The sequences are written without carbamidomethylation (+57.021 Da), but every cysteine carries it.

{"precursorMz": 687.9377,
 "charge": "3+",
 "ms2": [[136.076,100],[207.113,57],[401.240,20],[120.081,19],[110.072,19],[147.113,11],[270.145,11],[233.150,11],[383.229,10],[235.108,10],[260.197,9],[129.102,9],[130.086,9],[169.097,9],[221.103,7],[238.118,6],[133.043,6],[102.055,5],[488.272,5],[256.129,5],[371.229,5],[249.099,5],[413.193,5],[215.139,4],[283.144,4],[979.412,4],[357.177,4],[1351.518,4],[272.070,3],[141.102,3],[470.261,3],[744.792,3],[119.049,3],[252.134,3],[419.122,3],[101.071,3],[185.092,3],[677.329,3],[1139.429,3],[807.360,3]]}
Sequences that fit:
#1 AYFQHM[Oxidation]ECGDECQ[Deamidated]ELK [60%]
#2 anything else [40%]
Marked peaks:
101.071  imm(Q)
102.055  imm(E)
110.072  imm(H)
120.081  imm(F)
129.102  y1-H2O
130.086  y1-NH3
133.043  imm(C(cam))
136.076  imm(Y)
147.113  y1
207.113  a2
235.108  b2
260.197  y2
371.229  y3-H2O
413.193  int FQH
419.122  int ECQ[Deamidated]
807.360  y6
979.412  y8
1139.429  y9
1351.518  y11-CH4SO

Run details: Source organism: Rattus norvegicus. Cleaved with trypsin.